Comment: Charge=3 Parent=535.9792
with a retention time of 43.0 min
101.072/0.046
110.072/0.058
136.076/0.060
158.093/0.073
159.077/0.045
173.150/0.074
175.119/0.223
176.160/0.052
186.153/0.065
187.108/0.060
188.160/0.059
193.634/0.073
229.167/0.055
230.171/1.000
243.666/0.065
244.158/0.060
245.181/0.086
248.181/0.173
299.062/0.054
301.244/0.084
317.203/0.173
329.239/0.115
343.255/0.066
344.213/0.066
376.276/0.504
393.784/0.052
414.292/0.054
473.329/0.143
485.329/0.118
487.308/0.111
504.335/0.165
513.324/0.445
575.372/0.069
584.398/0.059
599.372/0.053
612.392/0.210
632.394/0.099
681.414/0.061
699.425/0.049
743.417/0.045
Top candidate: (+229.16)-SPVVSSSTGAQK(+229.16) 0.99
Modified residues: a TMT 6/10/11-plex tag on the N-terminus and a TMT 6/10/11-plex tag on K12
Theoretical neutral mass: 1604.9139 Da
Precursor mass error: +1.1 ppm
Matched intensity: 64%
Species: Emiliania huxleyi
Measured neutral mass: 1604.916 Da
Fragment annotation:
101.072	imm(Q)
159.077	internal TG
187.108	internal VS
230.171	cleaved tag
244.158	y2-NH3^2+
317.203	b1
376.276	y1
485.329	a3
487.308	y2-NH3
504.335	y2
513.324	b3
575.372	y3
584.398	a4
612.392	b4
632.394	y4
681.414	b5-H2O
699.425	b5

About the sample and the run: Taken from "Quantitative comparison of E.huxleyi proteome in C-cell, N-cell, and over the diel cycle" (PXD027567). Sample from Emiliania huxleyi. The digestion used trypsin. Fragmentation by HCD; spectra measured on Q Exactive HF.